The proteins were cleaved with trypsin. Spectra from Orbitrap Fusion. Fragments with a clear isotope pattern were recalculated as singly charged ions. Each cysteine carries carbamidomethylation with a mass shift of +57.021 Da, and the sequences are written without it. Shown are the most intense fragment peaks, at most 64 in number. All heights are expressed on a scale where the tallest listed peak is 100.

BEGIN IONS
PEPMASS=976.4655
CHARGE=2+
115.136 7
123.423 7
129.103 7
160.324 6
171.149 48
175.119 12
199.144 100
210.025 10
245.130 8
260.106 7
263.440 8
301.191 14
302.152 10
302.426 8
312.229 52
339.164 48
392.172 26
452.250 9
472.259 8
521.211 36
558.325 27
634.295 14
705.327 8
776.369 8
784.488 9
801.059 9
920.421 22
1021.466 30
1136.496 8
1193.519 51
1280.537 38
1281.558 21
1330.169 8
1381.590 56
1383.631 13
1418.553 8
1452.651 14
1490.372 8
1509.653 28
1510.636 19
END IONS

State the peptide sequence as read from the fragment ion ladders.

The precursor ion (m/z 976.4655, charge 2+) has a neutral mass of 1950.916 Da.

y series, C-terminal residue first, counted from water plus a proton (19.018):
y1 175.119: +156.101 = R
y3 392.172: +217.053 = perhaps C(+57.02) + G (order unknown)
y4 521.211: +129.039 = E
y5 634.295: +113.084 = L/I
y6 705.327: +71.032 = A
y7 776.369: +71.042 = A
y9 920.421: +144.052 = perhaps G + S (order unknown)
y10 1021.466: +101.045 = T
y11 1136.496: +115.030 = D
y12 1193.519: +57.023 = G
y13 1280.537: +87.018 = S
y14 1381.590: +101.053 = T
y 1509.653: +128.063 = perhaps Q, or A + G (order unknown)
Remainder from the last y ion to MH+: 442.27 = residues left unassigned

Beginning at a proton (1.007), read the b ions from the N-terminus:
b2 199.144: +198.137 = maybe V + V
b3 312.229: +113.085 = L/I

b 312.229 plus y 1509.653 differs from the neutral mass plus two protons by 131.05 = M

The steps fix [198.137]LM[128.063]TSGDT[144.052]AALE[217.053]R, where a mass stands for residues that they leave open. I and L are not distinguished.

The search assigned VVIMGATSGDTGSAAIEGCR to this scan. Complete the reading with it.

Gap 198.137 -> VV (198.137)
Gap 128.063 -> GA (128.059)
Gap 144.052 -> GS (144.053)
Gap 217.053 -> GC[+57.0215] (217.052)
Calculated mass 1950.914 Da; observed 1950.916 Da.

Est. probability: 99%
Fragment assignments:
- b2, 199.144
- y14, 1381.590
- b3, 312.229
- y12, 1193.519
- a2, 171.149
- y13, 1280.537
- y4, 521.211
- y10, 1021.466
- y16, 1509.653
- y3, 392.172
- y9, 920.421
- y5, 634.295
- y15, 1452.651
- y1, 175.119
- internal IMG, 302.152
- y11, 1136.496
- y6, 705.327
- y7, 776.369
- internal IM, 245.130
- internal MGA, 260.106